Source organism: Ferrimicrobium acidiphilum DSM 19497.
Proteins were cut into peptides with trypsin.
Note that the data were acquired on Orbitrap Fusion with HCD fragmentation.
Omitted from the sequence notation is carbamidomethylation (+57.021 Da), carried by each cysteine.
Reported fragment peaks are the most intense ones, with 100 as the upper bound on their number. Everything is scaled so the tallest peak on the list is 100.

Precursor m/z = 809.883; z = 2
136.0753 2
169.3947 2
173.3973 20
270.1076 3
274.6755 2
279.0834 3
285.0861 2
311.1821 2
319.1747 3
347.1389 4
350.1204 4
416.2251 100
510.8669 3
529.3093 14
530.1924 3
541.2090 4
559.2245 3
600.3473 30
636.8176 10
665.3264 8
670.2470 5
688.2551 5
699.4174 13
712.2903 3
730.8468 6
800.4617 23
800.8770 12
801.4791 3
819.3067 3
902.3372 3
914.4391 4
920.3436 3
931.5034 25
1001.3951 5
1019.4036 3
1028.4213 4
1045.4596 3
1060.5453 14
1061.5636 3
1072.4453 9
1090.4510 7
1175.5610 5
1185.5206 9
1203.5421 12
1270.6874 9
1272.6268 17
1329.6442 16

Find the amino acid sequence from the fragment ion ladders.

The uncharged mass of the precursor at m/z 809.883 (2+) is 1617.751 Da.

y-ion ladder, read starting at the C-terminus, from H2O plus a proton (19.018):
y ion 319.1747: +300.1569 = a gap (residues unknown)
y ion 416.2251: +97.0504 = P
y ion 529.3093: +113.0842 = L/I
y ion 600.3473: +71.0380 = A
y ion 699.4174: +99.0701 = V
y ion 800.4617: +101.0443 = T
y ion 931.5034: +131.0417 = M
y ion 1060.5453: +129.0419 = E
y ion 1175.5610: +115.0157 = D
y ion 1272.6268: +97.0658 = P
y ion 1329.6442: +57.0174 = G
From the final y ion to the whole peptide (MH+): 289.11 = a gap (residues unknown)

The b series is read from the N-terminus and starts from a proton (1.007):
b ion 347.1389: +346.1316 = a gap (residues unknown)
b ion 559.2245: +212.0856 = a gap consistent with D + P
b ion 688.2551: +129.0306 = E
b ion 819.3067: +131.0516 = M
b ion 920.3436: +101.0369 = T
b ion 1019.4036: +99.0600 = V
b ion 1090.4510: +71.0474 = A
b ion 1203.5421: +113.0911 = L/I

Together the steps give {289.11}GPDEMTVALP{300.1569}, with each open stretch written as its mass. Leu and Ile weigh the same, so both are written L.

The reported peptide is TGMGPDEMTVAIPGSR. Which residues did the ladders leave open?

289.11 = TGM (calculated 289.110)
300.1569 = GSR (calculated 300.155)
The peptide's calculated mass is 1617.749 Da.

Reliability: 99%
Peaks accounted for: 270.1076 [int. GPD], 319.1747 [y3], 347.1389 [b4], 416.2251 [y4], 529.3093 [y5], 541.2090 [b6-H2O], 559.2245 [b6], 600.3473 [y6], 636.8176 [y12++], 665.3264 [y13++], 670.2470 [b7-H2O], 688.2551 [b7], 699.4174 [y7], 730.8468 [y14++], 800.4617 [y8], 800.8770 [parent-H2O++], 819.3067 [b8], 902.3372 [b9-H2O], 920.3436 [b9], 931.5034 [y9], 1001.3951 [b10-H2O], 1019.4036 [b10], 1060.5453 [y10], 1072.4453 [b11-H2O], 1090.4510 [b11], 1175.5610 [y11], 1185.5206 [b12-H2O], 1203.5421 [b12], 1272.6268 [y12], 1329.6442 [y13]